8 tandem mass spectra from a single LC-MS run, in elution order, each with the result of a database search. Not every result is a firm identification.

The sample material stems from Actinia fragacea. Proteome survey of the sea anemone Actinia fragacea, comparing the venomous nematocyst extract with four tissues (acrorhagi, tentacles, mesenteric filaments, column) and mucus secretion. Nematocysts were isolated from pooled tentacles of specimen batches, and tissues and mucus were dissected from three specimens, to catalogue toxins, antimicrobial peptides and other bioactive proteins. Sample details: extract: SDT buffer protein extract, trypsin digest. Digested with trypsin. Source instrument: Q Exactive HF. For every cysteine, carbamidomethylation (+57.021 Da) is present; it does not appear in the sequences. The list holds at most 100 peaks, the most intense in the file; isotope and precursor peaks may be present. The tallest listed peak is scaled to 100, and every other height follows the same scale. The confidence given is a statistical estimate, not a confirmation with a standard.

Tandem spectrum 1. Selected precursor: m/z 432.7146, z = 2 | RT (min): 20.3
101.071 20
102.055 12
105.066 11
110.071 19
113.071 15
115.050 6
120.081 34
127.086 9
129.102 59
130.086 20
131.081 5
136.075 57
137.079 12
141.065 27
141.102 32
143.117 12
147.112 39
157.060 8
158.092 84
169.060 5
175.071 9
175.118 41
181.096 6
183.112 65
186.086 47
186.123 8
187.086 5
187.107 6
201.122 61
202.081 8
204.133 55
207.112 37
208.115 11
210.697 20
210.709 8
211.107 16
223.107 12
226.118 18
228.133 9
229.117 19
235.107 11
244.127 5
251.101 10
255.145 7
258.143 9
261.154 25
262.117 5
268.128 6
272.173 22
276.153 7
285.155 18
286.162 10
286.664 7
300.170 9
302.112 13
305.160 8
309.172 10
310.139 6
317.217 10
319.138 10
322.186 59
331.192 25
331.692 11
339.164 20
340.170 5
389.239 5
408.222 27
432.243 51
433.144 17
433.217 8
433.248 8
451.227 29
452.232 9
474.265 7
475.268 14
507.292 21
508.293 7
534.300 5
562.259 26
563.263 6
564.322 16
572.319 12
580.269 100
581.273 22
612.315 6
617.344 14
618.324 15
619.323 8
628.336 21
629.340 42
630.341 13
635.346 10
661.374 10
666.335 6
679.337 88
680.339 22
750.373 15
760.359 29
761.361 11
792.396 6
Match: NAVEEFR
Match confidence: confident, 99%
Runners-up: none
PTMs: none
Elemental formula: C37H57N11O13
Calculated mass: 863.4137 Da
Explained intensity: 32%
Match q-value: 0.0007
Peak annotations: 102.06: imm(E), 120.08: imm(F), 158.09: a2, 169.06: b2-NH3, 175.12: y1, 186.09: b2, 268.13: b3-NH3, 285.16: b3, 305.16: y2-NH3, 322.19: y2, 433.22: y3-H2O, 451.23: y3, 452.23: y3 isotope, 562.26: y4-H2O, 563.26: y4-H2O isotope, 580.27: y4, 581.27: y4 isotope, 679.34: y5, 680.34: y5 isotope, 750.37: y6

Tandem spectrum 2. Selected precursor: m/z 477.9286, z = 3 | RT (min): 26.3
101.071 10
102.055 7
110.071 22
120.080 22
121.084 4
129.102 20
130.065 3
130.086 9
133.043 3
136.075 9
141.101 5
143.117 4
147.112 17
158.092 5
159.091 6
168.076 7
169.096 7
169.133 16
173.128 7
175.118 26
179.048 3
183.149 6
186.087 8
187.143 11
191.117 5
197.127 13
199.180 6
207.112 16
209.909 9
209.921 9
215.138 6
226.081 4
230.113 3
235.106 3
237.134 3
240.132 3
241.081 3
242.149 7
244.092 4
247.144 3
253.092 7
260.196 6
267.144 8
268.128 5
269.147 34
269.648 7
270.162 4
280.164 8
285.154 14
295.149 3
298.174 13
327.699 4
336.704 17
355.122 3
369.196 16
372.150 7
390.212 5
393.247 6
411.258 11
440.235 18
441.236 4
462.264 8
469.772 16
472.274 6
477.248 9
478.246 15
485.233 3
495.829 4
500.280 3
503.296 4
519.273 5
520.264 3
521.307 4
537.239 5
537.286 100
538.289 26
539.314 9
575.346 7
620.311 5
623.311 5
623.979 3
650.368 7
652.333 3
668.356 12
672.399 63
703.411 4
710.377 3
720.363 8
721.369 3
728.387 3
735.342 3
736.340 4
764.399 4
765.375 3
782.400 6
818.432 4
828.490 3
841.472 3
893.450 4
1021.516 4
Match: PVTIQENLPAGHR
Match confidence: confident, 99%
Runners-up: none
PTMs: none
Elemental formula: C62H102N20O19
Calculated mass: 1430.7630 Da
Explained intensity: 49%
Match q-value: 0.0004
Peak annotations: 101.07: imm(Q), 102.06: imm(E), 110.07: imm(H), 141.10: internal PA-CO, 158.09: y1-NH3, 169.10: internal PA, 169.13: a2, 175.12: y1, 187.14: internal TI-CO, 197.13: b2, 215.14: internal TI, 226.08: internal EN-H2O, 242.15: internal IQ, 244.09: internal EN, 269.15: y5++, 269.65: y5++ isotope, 280.16: b3-H2O, 295.15: y2-NH3, 298.17: b3, 369.20: y3, 372.15: internal QEN, 393.25: b4-H2O, 411.26: b4, 440.24: y4, 441.24: y4 isotope, 485.23: internal IQEN, 520.26: y5-NH3, 521.31: b5-H2O, 537.29: y5, 538.29: y5 isotope, 539.31: b5, 650.37: y6, 668.36: b6, 765.38: b7-NH3, 782.40: b7, 893.45: y8, 1021.52: y9

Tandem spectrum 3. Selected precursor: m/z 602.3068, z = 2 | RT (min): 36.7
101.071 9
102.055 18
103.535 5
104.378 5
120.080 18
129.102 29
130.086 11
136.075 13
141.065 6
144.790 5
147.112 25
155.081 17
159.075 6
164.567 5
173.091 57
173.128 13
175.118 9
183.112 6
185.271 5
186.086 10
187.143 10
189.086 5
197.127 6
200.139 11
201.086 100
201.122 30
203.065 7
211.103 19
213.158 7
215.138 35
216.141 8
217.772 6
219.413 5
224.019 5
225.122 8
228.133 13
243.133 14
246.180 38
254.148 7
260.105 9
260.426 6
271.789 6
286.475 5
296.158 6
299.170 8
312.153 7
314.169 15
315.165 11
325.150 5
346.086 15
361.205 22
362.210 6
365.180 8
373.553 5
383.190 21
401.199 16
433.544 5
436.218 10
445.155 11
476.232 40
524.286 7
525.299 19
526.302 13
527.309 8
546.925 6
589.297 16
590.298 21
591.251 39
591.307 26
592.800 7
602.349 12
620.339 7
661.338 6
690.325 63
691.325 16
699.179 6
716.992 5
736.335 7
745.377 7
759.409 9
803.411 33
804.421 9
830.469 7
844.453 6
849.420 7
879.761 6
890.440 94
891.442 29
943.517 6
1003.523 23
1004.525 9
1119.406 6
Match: AEISIVDN[Deamidated]DVK
Match confidence: confident, 99%
Runners-up: none
PTMs: deamidation on N8
Elemental formula: C51H86N12O21
Calculated mass: 1202.6030 Da
Explained intensity: 63%
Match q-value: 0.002
Peak annotations: 102.06: imm(E), 129.10: y1-H2O, 130.09: y1-NH3, 147.11: y1, 173.09: a2, 173.13: internal IS-CO, 183.11: internal IS-H2O, 201.09: b2, 201.12: internal IS, 213.16: internal IV, 215.14: internal EI-CO, 216.14: internal EI-CO isotope, 225.12: internal EI-H2O, 243.13: internal EI, 246.18: y2, 296.16: b3-H2O, 314.17: b3, 346.09: internal DN[Deamidated]D, 361.21: y3, 362.21: y3 isotope, 383.19: b4-H2O, 401.20: b4, 445.16: internal VDN[Deamidated]D, 476.23: y4, 591.25: y5, 690.33: y6, 691.33: y6 isotope, 803.41: y7, 804.42: y7 isotope, 890.44: y8, 891.44: y8 isotope, 1003.52: y9, 1004.53: y9 isotope

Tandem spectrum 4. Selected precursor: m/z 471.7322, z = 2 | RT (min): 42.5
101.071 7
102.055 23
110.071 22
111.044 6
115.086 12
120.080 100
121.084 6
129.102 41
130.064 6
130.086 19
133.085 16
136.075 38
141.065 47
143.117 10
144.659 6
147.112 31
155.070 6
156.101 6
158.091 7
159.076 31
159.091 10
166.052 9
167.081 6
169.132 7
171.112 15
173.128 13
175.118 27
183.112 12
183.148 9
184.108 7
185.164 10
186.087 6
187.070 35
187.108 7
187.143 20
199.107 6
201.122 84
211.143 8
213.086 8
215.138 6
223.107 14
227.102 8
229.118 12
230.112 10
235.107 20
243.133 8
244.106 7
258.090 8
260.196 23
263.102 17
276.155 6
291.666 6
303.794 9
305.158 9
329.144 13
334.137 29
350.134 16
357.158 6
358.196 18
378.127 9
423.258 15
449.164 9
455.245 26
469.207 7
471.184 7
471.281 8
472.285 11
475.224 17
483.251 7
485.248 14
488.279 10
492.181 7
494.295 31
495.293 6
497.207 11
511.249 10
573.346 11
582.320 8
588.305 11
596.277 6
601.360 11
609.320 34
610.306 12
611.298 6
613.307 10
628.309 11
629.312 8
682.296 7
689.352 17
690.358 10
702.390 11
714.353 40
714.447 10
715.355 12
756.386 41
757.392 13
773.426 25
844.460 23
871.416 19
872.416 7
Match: ADFDAYLK
Match confidence: confident, 99%
Runners-up: none
PTMs: none
Elemental formula: C44H63N9O14
Calculated mass: 941.4494 Da
Explained intensity: 35%
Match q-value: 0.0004
Peak annotations: 120.08: imm(F), 121.08: imm(F) isotope, 129.10: y1-H2O, 130.09: y1-NH3, 136.08: imm(Y), 147.11: y1, 159.08: a2, 187.07: b2, 260.20: y2, 334.14: b3, 350.13: internal DAY, 378.13: internal DFD, 423.26: y3, 449.16: b4, 494.30: y4, 609.32: y5, 756.39: y6, 757.39: y6 isotope, 871.42: y7, 872.42: y7 isotope

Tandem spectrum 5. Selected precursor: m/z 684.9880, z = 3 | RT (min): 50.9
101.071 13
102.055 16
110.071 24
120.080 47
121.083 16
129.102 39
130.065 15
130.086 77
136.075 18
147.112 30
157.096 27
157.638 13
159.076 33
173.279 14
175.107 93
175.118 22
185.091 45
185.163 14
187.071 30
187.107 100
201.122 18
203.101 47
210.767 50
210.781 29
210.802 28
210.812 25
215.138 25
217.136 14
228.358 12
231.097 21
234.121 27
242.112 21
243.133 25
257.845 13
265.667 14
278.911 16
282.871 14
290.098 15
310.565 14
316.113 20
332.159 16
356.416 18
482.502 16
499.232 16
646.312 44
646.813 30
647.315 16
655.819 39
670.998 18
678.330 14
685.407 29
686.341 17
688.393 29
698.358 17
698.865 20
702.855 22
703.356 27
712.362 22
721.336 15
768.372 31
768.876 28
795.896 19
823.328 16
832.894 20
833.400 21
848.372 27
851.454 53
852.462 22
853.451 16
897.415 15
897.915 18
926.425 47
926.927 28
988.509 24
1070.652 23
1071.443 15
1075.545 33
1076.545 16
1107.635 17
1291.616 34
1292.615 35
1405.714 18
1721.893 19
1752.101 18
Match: TTGEEMISESHYASELIR
Match confidence: confident, 99%
Runners-up: none
PTMs: none
Elemental formula: C86H137N23O33S
Calculated mass: 2051.9470 Da
Explained intensity: 39%
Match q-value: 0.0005
Peak annotations: 102.06: imm(E), 110.07: imm(H), 136.08: imm(Y), 175.11: a2, 175.12: y1, 185.09: b2-H2O, 203.10: b2, 242.11: b3-H2O, 265.67: y4++, 316.11: internal GEE, 332.16: internal MIS, 646.31: y11++, 646.81: y11++ isotope, 647.32: y11++ 2nd isotope, 688.39: y6, 702.86: y12++, 703.36: y12++ isotope, 768.37: y13++, 768.88: y13++ isotope, 832.89: y14++, 833.40: y14++ isotope, 851.45: y7, 852.46: y7 isotope, 897.42: y15++, 897.92: y15++ isotope, 988.51: y8, 1075.55: y9, 1076.55: y9 isotope, 1291.62: y11, 1292.62: y11 isotope

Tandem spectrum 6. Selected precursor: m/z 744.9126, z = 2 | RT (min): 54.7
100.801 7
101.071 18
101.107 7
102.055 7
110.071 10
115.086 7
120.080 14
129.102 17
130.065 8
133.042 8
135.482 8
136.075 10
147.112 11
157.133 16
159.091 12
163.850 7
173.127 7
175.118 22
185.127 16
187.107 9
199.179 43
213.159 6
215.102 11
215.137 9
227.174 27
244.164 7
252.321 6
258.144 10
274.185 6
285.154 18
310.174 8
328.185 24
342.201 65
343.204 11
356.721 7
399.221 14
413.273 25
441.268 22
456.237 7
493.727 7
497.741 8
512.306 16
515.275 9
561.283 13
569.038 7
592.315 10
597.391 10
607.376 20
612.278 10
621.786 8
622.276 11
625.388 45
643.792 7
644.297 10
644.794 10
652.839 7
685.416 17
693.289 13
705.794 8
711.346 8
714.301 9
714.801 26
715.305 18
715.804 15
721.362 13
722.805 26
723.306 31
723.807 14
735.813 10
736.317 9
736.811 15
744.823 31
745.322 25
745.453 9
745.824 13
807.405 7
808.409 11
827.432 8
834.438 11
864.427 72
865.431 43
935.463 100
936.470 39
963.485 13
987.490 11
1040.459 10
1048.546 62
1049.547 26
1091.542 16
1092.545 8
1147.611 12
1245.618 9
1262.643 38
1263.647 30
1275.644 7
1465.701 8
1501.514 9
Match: IIDVLAGSQGNFVR
Match confidence: confident, 99%
Runners-up: none
PTMs: none
Elemental formula: C66H109N19O20
Calculated mass: 1487.8096 Da
Explained intensity: 54%
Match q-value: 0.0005
Peak annotations: 101.07: imm(Q), 120.08: imm(F), 157.13: internal LA-CO, 175.12: y1, 185.13: internal LA, 187.11: internal DV-CO, 199.18: a2, 213.16: internal VL, 215.10: internal DV, 227.17: b2, 274.19: y2, 328.19: internal IDV, 342.20: b3, 343.20: b3 isotope, 399.22: internal DVLA, 413.27: a4, 441.27: b4, 592.32: y5, 597.39: a6, 607.38: b6-H2O, 625.39: b6, 807.41: y7, 864.43: y8, 865.43: y8 isotope, 935.46: y9, 936.47: y9 isotope, 1048.55: y10, 1049.55: y10 isotope, 1147.61: y11, 1245.62: y12-NH3, 1262.64: y12, 1263.65: y12 isotope

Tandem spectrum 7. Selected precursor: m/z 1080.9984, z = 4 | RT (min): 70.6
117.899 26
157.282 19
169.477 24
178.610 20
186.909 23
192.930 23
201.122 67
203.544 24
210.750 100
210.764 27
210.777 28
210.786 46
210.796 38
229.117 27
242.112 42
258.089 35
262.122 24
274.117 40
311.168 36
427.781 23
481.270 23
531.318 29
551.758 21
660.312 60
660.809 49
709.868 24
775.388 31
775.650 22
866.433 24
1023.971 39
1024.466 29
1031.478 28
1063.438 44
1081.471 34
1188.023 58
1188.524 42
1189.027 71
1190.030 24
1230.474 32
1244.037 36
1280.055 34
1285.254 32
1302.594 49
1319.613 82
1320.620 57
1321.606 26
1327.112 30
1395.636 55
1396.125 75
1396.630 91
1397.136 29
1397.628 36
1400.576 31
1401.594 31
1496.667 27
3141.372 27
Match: EVPGSPFSVMVEAAEPVNAVGKPCDCCLPGQFDEDDLKR at M+1
Match confidence: tentative, 60%
Runners-up: something else - tentative, 40%
Peak annotations: 201.12: a2, 229.12: b2, 242.11: internal PGS, 311.17: internal PVN, 481.27: internal PVNAV, 531.32: y4, 660.31: y11++, 660.81: y11++ isotope, 775.39: y6, 1031.48: b10, 1302.59: y11-NH3, 1319.61: y11, 1320.62: y11 isotope, 1395.64: y24++

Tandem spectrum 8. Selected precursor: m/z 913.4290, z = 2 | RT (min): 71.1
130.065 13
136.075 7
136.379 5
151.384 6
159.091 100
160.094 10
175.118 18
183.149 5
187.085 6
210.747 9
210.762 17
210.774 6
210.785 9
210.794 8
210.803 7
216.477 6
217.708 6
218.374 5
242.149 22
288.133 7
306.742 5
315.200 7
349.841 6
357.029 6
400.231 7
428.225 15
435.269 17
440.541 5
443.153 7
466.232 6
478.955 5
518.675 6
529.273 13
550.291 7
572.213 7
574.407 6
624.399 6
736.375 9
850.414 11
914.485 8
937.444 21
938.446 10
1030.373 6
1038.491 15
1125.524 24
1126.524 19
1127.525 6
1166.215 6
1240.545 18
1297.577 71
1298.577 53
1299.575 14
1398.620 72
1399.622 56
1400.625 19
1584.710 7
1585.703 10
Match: AGLWTGDSTSNWEFVR
Match confidence: confident, 99%
Runners-up: none
PTMs: none
Elemental formula: C82H116N22O26
Calculated mass: 1824.8431 Da
Explained intensity: 74%
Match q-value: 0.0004
Peak annotations: 159.09: imm(W), 160.09: imm(W) isotope, 175.12: y1, 242.15: b3, 288.13: internal WT, 400.23: a4, 428.23: b4, 529.27: b5, 550.29: y4, 736.38: y5, 850.41: y6, 937.44: y7, 938.45: y7 isotope, 1038.49: y8, 1125.52: y9, 1126.52: y9 isotope, 1127.53: y9 2nd isotope, 1240.55: y10, 1297.58: y11, 1298.58: y11 isotope, 1299.58: y11 2nd isotope, 1398.62: y12, 1399.62: y12 isotope, 1400.63: y12 2nd isotope, 1584.71: y13, 1585.70: y13 isotope